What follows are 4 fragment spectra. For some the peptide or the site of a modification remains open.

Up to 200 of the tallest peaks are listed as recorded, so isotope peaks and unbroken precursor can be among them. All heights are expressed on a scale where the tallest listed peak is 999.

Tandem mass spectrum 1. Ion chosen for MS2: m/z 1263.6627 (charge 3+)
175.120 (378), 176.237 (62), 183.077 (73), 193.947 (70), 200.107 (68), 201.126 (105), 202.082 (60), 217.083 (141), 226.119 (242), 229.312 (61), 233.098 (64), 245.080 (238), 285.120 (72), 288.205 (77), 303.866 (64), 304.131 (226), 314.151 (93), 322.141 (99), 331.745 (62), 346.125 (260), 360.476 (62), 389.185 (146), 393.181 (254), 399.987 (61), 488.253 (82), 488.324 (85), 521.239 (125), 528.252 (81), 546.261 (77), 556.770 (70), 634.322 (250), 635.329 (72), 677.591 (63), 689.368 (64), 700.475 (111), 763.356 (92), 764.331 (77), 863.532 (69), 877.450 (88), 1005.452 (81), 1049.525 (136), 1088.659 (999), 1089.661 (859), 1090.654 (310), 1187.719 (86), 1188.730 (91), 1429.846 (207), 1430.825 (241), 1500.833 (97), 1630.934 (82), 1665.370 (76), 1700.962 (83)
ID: unknown

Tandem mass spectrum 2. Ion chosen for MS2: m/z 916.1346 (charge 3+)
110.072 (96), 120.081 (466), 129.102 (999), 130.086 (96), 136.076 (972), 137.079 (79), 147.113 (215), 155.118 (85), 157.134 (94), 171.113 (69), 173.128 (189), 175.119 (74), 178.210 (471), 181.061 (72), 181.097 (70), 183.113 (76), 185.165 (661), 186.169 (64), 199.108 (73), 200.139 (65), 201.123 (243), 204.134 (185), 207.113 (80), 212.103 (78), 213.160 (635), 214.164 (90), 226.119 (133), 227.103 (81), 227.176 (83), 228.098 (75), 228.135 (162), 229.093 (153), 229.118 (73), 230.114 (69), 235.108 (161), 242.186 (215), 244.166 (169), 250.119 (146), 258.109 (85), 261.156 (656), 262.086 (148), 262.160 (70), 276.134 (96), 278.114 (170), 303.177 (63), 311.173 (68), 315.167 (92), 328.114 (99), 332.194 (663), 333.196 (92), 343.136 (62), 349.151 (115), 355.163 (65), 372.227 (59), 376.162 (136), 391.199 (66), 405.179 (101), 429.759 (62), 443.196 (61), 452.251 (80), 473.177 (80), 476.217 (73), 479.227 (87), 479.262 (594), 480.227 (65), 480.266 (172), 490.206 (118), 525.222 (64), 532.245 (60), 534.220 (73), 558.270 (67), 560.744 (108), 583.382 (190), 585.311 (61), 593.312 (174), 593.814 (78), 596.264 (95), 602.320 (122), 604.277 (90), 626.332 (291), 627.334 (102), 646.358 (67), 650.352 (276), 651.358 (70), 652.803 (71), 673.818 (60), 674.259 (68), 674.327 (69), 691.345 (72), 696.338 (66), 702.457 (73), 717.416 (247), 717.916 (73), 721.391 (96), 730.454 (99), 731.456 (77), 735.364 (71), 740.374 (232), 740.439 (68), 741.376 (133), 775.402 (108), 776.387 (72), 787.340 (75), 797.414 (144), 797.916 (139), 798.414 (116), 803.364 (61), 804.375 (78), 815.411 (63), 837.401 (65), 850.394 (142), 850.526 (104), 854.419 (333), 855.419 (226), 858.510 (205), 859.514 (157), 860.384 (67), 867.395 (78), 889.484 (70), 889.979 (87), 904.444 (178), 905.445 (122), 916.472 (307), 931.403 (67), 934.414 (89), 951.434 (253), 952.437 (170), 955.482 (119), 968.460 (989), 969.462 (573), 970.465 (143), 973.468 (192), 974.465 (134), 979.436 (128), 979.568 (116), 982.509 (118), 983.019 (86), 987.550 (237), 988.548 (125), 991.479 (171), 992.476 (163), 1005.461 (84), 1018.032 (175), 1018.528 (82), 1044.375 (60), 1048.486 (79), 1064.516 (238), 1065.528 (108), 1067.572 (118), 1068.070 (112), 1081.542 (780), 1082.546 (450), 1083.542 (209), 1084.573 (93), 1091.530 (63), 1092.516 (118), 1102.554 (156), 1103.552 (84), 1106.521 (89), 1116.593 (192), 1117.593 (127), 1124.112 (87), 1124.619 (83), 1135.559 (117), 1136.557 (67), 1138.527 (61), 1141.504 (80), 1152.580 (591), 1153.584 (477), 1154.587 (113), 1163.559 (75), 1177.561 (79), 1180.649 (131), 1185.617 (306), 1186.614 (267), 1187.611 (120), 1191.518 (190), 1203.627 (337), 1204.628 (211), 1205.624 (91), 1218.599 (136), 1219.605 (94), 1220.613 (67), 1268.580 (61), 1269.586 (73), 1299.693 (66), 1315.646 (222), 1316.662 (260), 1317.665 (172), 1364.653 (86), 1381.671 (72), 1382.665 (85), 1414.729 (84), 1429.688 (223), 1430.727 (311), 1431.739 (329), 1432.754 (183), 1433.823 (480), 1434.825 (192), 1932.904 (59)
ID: IVLKEFQEESLNYALNNNFFAGGK at M+1 (90%)
Interpreted peaks: y1 at 147.11; y2 at 204.13; y3 at 261.16; y4 at 332.19; y5 at 479.26; y6 at 626.33; y7 at 740.37; y8 at 854.42; y9 at 968.46; y10 at 1081.54; y11 at 1152.58; y12 at 1315.65; y13 at 1429.69; y15(2+) at 815.41; b2 at 213.16; b5 at 583.38; b6 at 730.45; b7 at 858.51; b7(2+) at 429.76; b8 at 987.55; b9 at 1116.59; b10 at 1203.63; b10(2+) at 602.32; b13(2+) at 797.41; y1-H2O at 129.10; y1-NH3 at 130.09; y4-NH3 at 315.17; y9-NH3 at 951.43; y9-NH3(2+) at 476.22; y10-NH3 at 1064.52; y11-NH3 at 1135.56; b10-H2O at 1185.62; b10-H2O(2+) at 593.31; b11-NH3 at 1299.69; b11-NH3(2+) at 650.35; a2 at 185.17; a6 at 702.46; SL-CO internal at 173.13; SL-H2O internal at 183.11; LN-CO internal at 200.14; SL internal at 201.12; YA-CO internal at 207.11; LN internal at 228.14; NN internal at 229.09; QE-CO internal at 230.11; YA internal at 235.11; LK internal at 242.19; NY-CO internal at 250.12; QE internal at 258.11; FQ internal at 276.13; NY internal at 278.11; NNN internal at 343.14; NYA internal at 349.15; NNF internal at 376.16; LNY internal at 391.20; EFQ internal at 405.18; NFFA internal at 480.23; NNNF internal at 490.21; EFQE internal at 534.22; imm F at 120.08; imm Y at 136.08; imm Y iso1 at 137.08; a2 iso1 at 186.17; b2 iso1 at 214.16; y3 iso1 at 262.16; y4 iso1 at 333.20; y5 iso1 at 480.27; b10-H2O(2+) iso1 at 593.81; y6 iso1 at 627.33; b6 iso1 at 731.46; y7 iso1 at 741.38; b13(2+) iso1 at 797.92; b13(2+) iso2 at 798.41; y8 iso1 at 855.42; b7 iso1 at 859.51; y9-NH3 iso1 at 952.44; y9 iso1 at 969.46; y9 iso2 at 970.47; b8 iso1 at 988.55; y10-NH3 iso1 at 1065.53; y10 iso1 at 1082.55; y10 iso2 at 1083.54; b9 iso1 at 1117.59; y11-NH3 iso1 at 1136.56; y11 iso1 at 1153.58; y11 iso2 at 1154.59; b10-H2O iso1 at 1186.61; b10-H2O iso2 at 1187.61; b10 iso1 at 1204.63; b10 iso2 at 1205.62; y12 iso1 at 1316.66; y12 iso2 at 1317.67

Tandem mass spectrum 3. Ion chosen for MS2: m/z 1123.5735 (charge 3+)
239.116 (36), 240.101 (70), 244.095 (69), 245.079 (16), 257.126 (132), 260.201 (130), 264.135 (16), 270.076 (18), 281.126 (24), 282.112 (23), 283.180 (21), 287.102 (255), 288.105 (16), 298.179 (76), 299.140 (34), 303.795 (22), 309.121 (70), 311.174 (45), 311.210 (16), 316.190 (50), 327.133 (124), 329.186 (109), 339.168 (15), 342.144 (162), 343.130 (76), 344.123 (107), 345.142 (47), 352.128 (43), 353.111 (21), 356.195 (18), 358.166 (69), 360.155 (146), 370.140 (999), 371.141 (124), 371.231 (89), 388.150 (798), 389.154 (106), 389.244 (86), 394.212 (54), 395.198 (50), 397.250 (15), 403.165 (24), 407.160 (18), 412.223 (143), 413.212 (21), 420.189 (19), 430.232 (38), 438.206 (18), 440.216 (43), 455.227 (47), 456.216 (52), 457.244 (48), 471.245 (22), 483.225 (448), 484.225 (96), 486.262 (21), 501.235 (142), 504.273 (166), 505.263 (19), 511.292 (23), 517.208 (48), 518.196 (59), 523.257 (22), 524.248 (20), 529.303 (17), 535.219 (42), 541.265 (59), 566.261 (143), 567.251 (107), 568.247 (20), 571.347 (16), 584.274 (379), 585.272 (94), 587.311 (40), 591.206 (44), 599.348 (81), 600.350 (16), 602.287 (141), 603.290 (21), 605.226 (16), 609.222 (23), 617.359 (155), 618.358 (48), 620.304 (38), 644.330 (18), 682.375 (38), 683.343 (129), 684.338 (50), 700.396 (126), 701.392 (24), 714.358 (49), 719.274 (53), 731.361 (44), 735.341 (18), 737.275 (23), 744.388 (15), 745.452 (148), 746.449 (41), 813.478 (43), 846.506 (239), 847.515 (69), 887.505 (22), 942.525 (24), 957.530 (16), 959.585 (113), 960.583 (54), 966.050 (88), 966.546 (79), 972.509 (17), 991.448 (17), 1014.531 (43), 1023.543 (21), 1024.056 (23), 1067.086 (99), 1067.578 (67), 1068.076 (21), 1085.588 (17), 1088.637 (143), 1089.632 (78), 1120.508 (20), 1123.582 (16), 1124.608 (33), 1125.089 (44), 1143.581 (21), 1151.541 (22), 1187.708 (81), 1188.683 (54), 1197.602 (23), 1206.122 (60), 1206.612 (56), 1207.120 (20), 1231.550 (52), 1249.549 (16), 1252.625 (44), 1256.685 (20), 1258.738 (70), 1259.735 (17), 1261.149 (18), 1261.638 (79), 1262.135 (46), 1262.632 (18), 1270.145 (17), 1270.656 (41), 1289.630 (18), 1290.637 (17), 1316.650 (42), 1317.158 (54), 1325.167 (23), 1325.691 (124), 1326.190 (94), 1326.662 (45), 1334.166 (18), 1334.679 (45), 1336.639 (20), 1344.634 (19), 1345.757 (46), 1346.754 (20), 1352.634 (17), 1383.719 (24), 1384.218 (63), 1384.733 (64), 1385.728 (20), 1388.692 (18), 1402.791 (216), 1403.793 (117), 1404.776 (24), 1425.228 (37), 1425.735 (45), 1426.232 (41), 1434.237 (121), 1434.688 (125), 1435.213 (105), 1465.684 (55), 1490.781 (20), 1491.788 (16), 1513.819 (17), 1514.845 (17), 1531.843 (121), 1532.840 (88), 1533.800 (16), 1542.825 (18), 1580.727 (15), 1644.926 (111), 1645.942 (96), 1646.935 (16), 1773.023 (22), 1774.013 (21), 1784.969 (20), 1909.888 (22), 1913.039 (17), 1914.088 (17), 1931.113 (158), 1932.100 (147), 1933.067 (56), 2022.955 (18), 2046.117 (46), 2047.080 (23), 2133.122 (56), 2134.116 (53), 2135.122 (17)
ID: none found

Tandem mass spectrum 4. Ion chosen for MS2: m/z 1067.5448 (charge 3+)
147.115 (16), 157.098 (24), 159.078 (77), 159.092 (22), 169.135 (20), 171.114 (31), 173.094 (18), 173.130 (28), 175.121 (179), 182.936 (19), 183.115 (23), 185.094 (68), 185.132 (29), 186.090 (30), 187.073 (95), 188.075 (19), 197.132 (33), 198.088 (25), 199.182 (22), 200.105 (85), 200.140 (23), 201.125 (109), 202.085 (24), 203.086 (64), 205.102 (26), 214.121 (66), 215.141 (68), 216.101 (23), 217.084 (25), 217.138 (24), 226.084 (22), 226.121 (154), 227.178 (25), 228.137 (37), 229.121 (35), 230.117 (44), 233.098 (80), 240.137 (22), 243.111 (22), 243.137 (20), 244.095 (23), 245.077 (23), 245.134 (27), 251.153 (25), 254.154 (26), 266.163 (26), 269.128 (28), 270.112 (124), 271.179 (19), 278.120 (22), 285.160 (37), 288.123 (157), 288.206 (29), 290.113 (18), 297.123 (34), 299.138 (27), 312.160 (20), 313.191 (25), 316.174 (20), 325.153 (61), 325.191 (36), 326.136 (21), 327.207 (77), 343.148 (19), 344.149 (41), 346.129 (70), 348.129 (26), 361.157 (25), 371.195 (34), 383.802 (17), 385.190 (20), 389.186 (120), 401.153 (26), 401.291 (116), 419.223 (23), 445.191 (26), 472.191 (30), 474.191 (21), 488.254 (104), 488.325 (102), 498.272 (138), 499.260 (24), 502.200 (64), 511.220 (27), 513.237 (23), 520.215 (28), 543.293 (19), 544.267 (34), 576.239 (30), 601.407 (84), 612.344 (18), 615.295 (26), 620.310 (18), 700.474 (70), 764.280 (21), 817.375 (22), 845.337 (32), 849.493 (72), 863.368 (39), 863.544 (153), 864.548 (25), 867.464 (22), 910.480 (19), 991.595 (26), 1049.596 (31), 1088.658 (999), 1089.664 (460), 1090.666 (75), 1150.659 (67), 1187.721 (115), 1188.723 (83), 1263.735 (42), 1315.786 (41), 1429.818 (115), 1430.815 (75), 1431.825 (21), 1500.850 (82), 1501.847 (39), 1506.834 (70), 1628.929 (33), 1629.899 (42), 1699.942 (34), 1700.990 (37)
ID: (+42.01)-T(+79.97)NSILTQSAM(+15.99)AMIAQANQVPQYVLSLLR at M+1 (45%) / (+42.01)-TNSILT(+79.97)Q(+0.98)SAM(+15.99)AMIAQANQVPQYVLSLLR (15%) / (+42.01)-TNS(+79.97)ILTQ(+0.98)SAM(+15.99)AMIAQANQVPQYVLSLLR (10%) / (+42.01)-T(+79.97)N(+0.98)SILTQSAM(+15.99)AMIAQANQVPQYVLSLLR (5%)
Interpreted peaks, assuming the first: y1 at 175.12; y2 at 288.21; y3 at 401.29; y4 at 488.33; y5 at 601.41; y6 at 700.47; y7 at 863.54; y8 at 991.60; y9 at 1088.66; y10 at 1187.72; y11 at 1315.79; y12 at 1429.82; y13 at 1500.85; y14 at 1628.93; y15 at 1699.94; y2-NH3 at 271.18; b7-NH3 at 863.37; IAQ internal at 313.19; AMI internal at 316.17; QVP internal at 325.19; AQAN internal at 385.19; PQY internal at 389.19; VPQY internal at 488.25; y7 iso1 at 864.55; y9 iso1 at 1089.66; y9 iso2 at 1090.67; y10 iso1 at 1188.72; y12 iso1 at 1430.82; y12 iso2 at 1431.83; y13 iso1 at 1501.85

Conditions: Material from Borreliella burgdorferi was analysed.